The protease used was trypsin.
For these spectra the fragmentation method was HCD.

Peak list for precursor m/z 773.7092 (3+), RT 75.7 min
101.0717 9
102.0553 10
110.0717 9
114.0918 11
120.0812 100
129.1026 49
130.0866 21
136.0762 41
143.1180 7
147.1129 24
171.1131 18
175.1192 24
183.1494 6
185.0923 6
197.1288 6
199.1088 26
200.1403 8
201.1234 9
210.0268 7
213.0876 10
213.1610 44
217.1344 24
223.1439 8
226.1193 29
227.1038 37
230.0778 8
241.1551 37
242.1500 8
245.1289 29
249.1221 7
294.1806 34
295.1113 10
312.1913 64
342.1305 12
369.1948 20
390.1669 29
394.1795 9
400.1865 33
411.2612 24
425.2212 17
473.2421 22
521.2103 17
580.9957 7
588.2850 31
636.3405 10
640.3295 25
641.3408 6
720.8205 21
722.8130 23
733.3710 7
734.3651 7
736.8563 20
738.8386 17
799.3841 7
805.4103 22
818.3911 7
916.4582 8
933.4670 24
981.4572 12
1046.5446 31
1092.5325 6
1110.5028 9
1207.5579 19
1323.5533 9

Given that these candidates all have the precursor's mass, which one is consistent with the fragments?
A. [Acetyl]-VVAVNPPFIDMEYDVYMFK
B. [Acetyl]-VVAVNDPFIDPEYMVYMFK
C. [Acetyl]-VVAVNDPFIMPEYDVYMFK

Answer: B
b and y ions matched to peaks: 7 for A, 12 for B and 8 for C.

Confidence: 0.99
Marked peaks:
m/z 102.0553: immonium E
m/z 114.0918: a1
m/z 120.0812: immonium F
m/z 129.1026: y1-H2O
m/z 130.0866: y1-NH3
m/z 136.0762: immonium Y
m/z 143.1180: internal VA-CO
m/z 147.1129: y1
m/z 171.1131: internal VA
m/z 185.0923: internal DP-CO
m/z 199.1088: internal PE-CO
m/z 213.0876: internal DP
m/z 213.1610: a2
m/z 217.1344: internal PF-CO
m/z 223.1439: b2-H2O
m/z 227.1038: internal PE
m/z 230.0778: internal ND
m/z 241.1551: b2
m/z 245.1289: internal PF
m/z 294.1806: y2
m/z 295.1113: internal YM
m/z 312.1913: b3
m/z 342.1305: internal DPE
m/z 390.1669: internal PEY
m/z 394.1795: internal YMV
m/z 411.2612: b4
m/z 425.2212: y3
m/z 473.2421: internal DPFI
m/z 521.2103: internal PEYM
m/z 588.2850: y4
m/z 640.3295: b6
m/z 818.3911: y6
m/z 981.4572: y7
m/z 1110.5028: y8
m/z 1207.5579: y9